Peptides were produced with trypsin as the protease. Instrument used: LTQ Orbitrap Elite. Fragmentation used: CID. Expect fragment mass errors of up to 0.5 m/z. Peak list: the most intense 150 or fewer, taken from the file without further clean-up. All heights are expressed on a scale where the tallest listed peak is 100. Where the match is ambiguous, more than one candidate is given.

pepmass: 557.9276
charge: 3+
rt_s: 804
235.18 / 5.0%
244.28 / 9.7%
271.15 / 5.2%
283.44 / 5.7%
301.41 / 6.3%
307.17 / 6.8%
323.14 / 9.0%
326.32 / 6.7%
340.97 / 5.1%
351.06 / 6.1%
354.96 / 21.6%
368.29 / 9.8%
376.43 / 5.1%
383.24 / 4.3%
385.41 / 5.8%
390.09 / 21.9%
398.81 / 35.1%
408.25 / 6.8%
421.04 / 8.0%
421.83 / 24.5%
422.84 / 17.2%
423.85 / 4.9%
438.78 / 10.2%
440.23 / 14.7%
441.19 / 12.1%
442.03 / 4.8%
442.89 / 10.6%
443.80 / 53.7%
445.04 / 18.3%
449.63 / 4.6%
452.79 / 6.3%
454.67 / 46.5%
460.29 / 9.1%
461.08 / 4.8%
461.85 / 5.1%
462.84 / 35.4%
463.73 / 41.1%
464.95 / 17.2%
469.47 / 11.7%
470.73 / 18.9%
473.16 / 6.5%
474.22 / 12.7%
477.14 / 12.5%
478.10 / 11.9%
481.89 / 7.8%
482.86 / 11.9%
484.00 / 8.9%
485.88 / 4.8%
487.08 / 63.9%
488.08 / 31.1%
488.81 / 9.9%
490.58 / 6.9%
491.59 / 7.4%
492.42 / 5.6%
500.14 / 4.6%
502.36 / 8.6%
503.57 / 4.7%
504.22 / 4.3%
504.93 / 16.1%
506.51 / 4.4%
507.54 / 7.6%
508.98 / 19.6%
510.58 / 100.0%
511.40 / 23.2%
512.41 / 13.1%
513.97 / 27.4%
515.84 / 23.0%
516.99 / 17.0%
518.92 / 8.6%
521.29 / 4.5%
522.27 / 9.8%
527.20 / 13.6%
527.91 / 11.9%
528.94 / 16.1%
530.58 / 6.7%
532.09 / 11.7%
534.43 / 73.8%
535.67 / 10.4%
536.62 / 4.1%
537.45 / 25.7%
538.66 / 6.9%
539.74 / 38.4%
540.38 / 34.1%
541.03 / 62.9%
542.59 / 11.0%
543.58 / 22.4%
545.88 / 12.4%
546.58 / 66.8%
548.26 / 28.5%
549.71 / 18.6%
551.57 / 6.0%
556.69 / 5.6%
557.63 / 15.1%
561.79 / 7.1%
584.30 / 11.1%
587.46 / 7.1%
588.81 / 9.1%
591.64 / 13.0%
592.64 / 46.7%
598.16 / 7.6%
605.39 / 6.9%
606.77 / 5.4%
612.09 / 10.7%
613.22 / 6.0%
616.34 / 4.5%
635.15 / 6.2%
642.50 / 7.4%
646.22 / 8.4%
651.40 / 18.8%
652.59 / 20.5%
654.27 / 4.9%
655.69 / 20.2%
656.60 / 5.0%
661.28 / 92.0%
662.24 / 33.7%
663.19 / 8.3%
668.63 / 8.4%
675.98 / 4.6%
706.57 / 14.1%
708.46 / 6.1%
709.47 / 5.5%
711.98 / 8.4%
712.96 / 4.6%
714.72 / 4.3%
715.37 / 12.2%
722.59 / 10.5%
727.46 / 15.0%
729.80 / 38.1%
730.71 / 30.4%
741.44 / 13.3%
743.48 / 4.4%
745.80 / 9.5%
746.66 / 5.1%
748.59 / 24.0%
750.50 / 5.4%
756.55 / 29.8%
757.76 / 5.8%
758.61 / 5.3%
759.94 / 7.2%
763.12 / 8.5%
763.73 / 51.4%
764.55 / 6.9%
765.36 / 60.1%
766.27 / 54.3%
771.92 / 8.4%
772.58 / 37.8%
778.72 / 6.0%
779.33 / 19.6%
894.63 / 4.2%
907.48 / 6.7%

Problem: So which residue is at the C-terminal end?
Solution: Lysine [K].

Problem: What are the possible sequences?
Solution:
* AAAHHYGAQC(cam)DKTNK | 0.99

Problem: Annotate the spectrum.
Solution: 605.39 y5, 765.36 y6 +C(cam), 482.86 y8 2+ +AQ, 592.64 y10 2+ +YG, 661.28 y11 2+ +H, 729.80 y12 2+ +H, 487.08 y12 3+, 651.40 b6, 708.46 b7 +G, 354.96 b7 2+, 779.33 b8 +A, 907.48 b9 +Q, 454.67 b9 2+, 706.57 b13 2+, 763.73 b14 2+ +N, 534.43 b10 2+ or y14 3+